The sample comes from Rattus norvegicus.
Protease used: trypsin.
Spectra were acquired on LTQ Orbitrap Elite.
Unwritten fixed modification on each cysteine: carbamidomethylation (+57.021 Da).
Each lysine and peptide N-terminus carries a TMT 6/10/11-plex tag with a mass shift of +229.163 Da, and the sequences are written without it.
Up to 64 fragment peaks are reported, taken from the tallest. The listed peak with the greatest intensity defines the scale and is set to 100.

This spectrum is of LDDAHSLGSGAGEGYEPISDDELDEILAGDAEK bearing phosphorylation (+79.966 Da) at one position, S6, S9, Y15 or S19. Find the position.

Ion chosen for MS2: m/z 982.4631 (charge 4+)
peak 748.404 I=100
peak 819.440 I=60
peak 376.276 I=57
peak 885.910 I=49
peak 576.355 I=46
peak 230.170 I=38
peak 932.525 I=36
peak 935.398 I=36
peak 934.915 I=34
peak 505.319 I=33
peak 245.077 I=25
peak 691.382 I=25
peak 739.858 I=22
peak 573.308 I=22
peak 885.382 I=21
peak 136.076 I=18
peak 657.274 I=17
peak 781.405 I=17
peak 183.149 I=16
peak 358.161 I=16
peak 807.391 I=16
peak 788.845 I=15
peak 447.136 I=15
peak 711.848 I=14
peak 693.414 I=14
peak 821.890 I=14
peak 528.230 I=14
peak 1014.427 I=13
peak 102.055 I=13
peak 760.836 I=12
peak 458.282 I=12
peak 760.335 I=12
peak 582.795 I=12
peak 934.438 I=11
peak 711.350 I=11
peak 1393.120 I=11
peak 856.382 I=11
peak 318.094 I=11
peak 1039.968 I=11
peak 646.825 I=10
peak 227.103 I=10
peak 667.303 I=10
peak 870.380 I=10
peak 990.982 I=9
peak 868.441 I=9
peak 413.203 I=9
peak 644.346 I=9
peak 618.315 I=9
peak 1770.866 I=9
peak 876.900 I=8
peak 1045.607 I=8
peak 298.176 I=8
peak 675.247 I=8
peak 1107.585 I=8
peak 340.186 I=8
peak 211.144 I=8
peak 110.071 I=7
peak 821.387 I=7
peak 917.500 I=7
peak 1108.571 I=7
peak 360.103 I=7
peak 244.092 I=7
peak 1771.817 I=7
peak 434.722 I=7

b6^2 at 434.722 and b6 at 868.441 can be explained by S9 but not by S6. Judged by b11^2 at 667.303, b13^2 at 760.335 and b14^2 at 788.845, the fit is to S9 and not to Y15. There is a fit between b13^2 at 760.335, b14^2 at 788.845 and b18^2 at 1039.968 and S9, and none between b13^2 at 760.335, b14^2 at 788.845 and b18^2 at 1039.968 and S19. The modification lies on S9, hence LDDAHSLGS[Phospho]GAGEGYEPISDDELDEILAGDAEK.

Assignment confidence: very likely, 95%
Explained peaks: 102.055 imm(E), 110.071 imm(H), 136.076 imm(Y), 183.149 int. PI-28, 211.144 int. PI, 227.103 int. EP, 230.170 tag ion, 244.092 int. GEG, 245.077 int. DE, 298.176 int. PIS, 318.094 int. SDD, 340.186 int. EPI, 358.161 int. DEL, 360.103 int. DDE, 376.276 y1, 413.203 int. PISD, 434.722 b6^2, 447.136 int. SDDE, 458.282 b2, 505.319 y2, 528.230 int. PISDD, 573.308 b3, 576.355 y3, 582.795 b10-98^2, 618.315 b11-98^2, 644.346 b4, 646.825 b12-98^2, 657.274 int. PISDDE, 667.303 b11^2, 691.382 y4, 711.350 b13-98^2, 711.848 b13-98^2 M+1, 739.858 b14-98^2, 748.404 y5, 760.335 b13^2, 760.836 b13^2 M+1, 781.405 b5, 788.845 b14^2, 819.440 y6, 821.387 b15-98^2, 821.890 b15-98^2 M+1, 868.441 b6, 870.380 b15^2, 885.910 b16-98^2, 932.525 y7, 934.438 b17-98^2, 990.982 b18-98^2, 1039.968 b18^2, 1045.607 y8